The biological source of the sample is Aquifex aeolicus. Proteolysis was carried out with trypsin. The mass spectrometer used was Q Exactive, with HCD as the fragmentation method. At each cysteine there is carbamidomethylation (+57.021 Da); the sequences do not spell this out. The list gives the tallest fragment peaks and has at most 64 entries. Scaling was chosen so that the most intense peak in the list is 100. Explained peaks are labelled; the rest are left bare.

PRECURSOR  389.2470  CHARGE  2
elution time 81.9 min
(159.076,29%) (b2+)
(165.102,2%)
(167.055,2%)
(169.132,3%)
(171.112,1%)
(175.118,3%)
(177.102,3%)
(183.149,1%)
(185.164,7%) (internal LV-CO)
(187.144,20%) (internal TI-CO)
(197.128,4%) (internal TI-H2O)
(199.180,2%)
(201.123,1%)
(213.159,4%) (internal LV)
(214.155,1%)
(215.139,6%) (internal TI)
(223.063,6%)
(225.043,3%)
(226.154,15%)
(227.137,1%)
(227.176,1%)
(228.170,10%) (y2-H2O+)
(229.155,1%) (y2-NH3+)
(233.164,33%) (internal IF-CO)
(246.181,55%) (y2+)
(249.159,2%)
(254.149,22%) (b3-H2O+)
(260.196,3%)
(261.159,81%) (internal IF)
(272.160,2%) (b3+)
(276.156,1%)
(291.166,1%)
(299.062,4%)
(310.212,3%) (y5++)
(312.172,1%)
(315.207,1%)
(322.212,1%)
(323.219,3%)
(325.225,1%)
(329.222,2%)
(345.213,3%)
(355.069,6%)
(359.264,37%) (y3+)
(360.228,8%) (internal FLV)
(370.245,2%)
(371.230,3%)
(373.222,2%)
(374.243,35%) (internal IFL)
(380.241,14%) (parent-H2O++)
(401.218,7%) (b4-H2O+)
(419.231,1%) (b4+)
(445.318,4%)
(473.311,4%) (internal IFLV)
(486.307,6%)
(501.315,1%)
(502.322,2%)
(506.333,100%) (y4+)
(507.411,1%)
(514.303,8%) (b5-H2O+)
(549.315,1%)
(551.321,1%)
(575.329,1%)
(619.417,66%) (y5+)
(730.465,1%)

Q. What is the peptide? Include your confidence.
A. GTIFLVK
Chance of being right: 85%
Next best: something unlisted 15%

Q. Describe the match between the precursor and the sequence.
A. The m/z should be 389.2471 in theory, so the error is -0.2 ppm.

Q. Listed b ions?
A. b2, b3 and b4.

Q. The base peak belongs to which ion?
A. That's y4+ at m/z 506.333, in other words the last 4 residues (FLVK), charge 1+.

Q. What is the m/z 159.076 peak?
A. What appears at m/z 159.076 is b2+, namely the first 2 residues (GT), charge 1+.